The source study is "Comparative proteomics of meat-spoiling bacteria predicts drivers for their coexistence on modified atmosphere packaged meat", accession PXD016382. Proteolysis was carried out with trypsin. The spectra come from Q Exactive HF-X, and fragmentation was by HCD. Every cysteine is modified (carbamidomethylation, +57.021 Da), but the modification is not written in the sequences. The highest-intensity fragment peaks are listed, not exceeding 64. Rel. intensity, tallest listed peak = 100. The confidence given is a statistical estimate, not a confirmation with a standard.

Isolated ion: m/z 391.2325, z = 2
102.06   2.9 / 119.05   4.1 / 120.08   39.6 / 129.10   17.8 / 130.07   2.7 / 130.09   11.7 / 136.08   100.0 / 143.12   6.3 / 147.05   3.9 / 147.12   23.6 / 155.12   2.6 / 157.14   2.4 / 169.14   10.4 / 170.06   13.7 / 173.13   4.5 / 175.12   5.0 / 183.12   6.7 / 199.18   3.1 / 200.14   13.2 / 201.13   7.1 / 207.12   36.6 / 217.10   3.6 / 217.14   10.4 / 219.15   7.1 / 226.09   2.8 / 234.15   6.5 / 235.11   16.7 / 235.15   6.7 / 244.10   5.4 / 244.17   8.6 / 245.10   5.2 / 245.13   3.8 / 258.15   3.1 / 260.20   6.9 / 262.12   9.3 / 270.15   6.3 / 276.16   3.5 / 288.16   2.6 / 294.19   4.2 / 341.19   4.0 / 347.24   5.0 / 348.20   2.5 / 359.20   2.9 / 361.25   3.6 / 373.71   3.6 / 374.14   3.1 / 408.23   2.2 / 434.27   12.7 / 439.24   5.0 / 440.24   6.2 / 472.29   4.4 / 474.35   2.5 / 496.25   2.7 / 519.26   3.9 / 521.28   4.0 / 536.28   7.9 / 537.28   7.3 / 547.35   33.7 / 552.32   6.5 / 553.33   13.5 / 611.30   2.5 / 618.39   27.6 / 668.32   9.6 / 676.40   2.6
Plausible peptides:
1. YALSSIK (confidence 0.99)
Mods: none
Elemental formula: C36H60N8O11
Monoisotopic mass: 780.4382 Da
Share of listed intensity explained: 54%
Cleavages seen: 6 of 6
Residues whose order the peaks leave open: none
Annotation:
y1-H2O: 129.10
y1-NH3: 130.09
immonium Y: 136.08
y1: 147.12
int(LS-CO): 173.13
int(LS-H2O): 183.12
int(LS): 201.13
a2: 207.12
b2-H2O: 217.10
b2: 235.11
y2: 260.20
int(LSS-H2O): 270.15
int(LSS): 288.16
y3: 347.24
b3: 348.20
int(ALSS): 359.20
y4: 434.27
y5: 547.35
y6: 618.39